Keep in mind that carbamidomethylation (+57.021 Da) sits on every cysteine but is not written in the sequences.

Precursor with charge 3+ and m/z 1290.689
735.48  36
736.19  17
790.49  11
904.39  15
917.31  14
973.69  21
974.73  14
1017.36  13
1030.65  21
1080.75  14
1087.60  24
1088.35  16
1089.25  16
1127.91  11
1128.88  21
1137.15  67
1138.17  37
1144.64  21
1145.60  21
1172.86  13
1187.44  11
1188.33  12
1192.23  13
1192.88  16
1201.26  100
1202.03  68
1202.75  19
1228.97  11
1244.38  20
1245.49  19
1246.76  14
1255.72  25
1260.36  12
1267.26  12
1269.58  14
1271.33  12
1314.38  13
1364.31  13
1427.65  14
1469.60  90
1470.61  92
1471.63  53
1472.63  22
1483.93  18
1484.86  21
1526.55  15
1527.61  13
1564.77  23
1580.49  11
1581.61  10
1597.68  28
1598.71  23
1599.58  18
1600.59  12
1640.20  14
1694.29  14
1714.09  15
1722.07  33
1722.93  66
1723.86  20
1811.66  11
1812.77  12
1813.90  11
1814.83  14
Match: unassigned
Observed mass: 3869.045 Da

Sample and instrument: The protein sample was treated with trypsin for digestion. Fragmentation type: CID. MS2 resolution: low (0.5 m/z tolerance).